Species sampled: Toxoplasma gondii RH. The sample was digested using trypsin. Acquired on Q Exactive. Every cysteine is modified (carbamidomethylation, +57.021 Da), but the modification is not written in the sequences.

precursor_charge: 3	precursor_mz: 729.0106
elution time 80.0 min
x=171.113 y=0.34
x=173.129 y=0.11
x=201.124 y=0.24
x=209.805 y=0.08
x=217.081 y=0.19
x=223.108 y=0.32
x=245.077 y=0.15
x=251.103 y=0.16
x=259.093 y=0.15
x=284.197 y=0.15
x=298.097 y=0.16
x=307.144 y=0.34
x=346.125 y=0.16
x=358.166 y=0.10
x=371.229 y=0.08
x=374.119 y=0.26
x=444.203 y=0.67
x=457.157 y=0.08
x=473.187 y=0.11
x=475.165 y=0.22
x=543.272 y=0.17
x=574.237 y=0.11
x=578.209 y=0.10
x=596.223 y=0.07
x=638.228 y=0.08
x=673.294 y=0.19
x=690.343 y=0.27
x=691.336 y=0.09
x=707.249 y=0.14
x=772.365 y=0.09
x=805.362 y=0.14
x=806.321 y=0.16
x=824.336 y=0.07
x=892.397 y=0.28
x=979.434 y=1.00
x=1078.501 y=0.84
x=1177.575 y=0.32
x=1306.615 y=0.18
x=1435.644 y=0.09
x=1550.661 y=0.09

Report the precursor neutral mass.
(m/z − 1.00728) × 3 = 2184.010 Da.

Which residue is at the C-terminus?
Lysine [K].

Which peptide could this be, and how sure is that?
GIISYTDEEVVSSDFVHCK [near certain]

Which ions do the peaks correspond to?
[(171.113, "b2"), (173.129, "internal IS-CO"), (201.124, "internal IS"), (217.081, "internal TD"), (223.108, "internal SY-CO"), (245.077, "internal DE"), (251.103, "internal SY"), (259.093, "internal EE"), (284.197, "b3"), (298.097, "internal HC"), (307.144, "y2"), (346.125, "internal TDE"), (371.229, "b4"), (374.119, "internal DEE"), (444.203, "y3"), (473.187, "internal DEEV"), (475.165, "internal TDEE"), (543.272, "y4"), (690.343, "y5"), (805.362, "y6"), (892.397, "y7"), (979.434, "y8"), (1078.501, "y9"), (1177.575, "y10"), (1306.615, "y11"), (1435.644, "y12"), (1550.661, "y13")]

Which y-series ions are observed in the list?
y2, y3, y4, y5, y6, y7, y8, y9, y10, y11, y12 and y13.